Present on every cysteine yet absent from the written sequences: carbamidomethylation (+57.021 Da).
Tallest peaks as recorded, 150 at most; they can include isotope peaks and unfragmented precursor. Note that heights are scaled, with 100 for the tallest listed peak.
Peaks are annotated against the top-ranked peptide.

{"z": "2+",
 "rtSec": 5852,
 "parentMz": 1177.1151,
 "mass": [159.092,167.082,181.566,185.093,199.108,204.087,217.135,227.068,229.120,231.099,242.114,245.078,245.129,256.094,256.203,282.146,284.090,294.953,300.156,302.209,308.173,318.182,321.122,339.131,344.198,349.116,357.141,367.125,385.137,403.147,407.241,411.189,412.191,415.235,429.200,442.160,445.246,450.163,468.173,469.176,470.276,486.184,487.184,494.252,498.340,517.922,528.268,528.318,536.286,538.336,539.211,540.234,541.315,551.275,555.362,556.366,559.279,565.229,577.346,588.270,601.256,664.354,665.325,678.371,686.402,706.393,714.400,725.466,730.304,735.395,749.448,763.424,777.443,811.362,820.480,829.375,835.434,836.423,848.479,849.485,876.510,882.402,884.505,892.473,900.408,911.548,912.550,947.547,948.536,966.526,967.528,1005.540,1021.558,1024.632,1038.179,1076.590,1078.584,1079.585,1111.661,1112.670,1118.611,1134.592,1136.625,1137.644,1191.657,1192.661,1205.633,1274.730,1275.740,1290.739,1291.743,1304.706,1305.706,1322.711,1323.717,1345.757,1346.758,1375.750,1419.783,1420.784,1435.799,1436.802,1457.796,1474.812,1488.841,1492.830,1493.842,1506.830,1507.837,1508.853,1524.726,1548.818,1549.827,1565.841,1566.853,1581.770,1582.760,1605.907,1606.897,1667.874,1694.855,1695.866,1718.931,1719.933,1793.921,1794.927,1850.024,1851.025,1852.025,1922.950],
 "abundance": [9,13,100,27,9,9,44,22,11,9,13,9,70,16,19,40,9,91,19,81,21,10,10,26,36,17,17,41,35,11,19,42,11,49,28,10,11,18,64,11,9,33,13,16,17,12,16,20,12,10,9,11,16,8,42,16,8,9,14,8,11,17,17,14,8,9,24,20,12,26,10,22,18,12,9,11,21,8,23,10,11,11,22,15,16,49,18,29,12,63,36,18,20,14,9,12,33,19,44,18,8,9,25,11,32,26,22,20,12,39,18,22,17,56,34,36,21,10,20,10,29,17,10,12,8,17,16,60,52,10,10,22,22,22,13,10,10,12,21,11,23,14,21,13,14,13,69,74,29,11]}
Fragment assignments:
- 302.21: y2
- 966.53: y8
- 1136.63: y9
- 1322.71: y10
- 1435.80: y11
- 1506.83: y12
- 1605.91: y13
- 1850.02: y15
- 245.08: b2
- 403.15: b4
- 601.26: b6
- 1581.77: b14
- 1694.86: b15
- 1793.92: b16
- 1922.95: b17
- 1118.61: y9-H2O
- 1304.71: y10-H2O
- 1488.84: y12-H2O
- 227.07: b2-H2O
- 284.09: b3-H2O
- 385.14: b4-H2O
- 486.18: b5-H2O
- 730.30: b7-H2O
- 829.38: b8-H2O
- 900.41: b9-H2O
- 282.15: internal TTP-H2O
- 300.16: internal TTP
- 308.17: internal HGI
- 318.18: internal FVA
- 344.20: internal PFV
- 407.24: internal HGIV
- 411.19: internal EEK(+42.01)-H2O
- 415.24: internal PFVA
- 429.20: internal EEK(+42.01)
- 445.25: internal TPFV
- 470.28: internal IWK(+42.01)
- 494.25: internal WK(+42.01)H
- 528.27: internal VEEK(+42.01)
- 528.32: internal PFVAI
- 541.32: internal AIWK(+42.01)
- 551.28: internal WK(+42.01)HG
- 714.40: internal PFVAIW
- 159.09: immonium W
- 412.19: internal EEK(+42.01)-H2O isotope
- 487.18: b5-H2O isotope
- 967.53: y8 isotope
- 1305.71: y10-H2O isotope
- 1323.72: y10 isotope
- 1436.80: y11 isotope
- 1507.84: y12 isotope
- 1582.76: b14 isotope
- 1606.90: y13 isotope
- 1695.87: b15 isotope
- 1794.93: b16 isotope
- 1851.03: y15 isotope
- 1852.03: y15 2nd isotope
Assignment: EDGTTPFVAIWK(+42.01)HGIVEEK(+42.01)I 90%
Modified residues: acetylation on K12 and acetylation on K19
Chemical formula: C109H165N25O33
Calculated monoisotopic mass: 2352.2002 Da
Error: +6.6 ppm
From protein: Translationally-controlled tumor protein homolog (TMA19, P35691)
Protein's organism: Saccharomyces cerevisiae
Residues whose order the peaks leave open: E1-D2, G3-T4, H13-G14, K19-I20

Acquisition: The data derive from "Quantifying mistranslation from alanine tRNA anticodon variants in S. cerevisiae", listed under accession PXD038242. Source organism: Saccharomyces cerevisiae. Enzymatic digestion was performed using trypsin. Run on Orbitrap Eclipse, fragmented with HCD.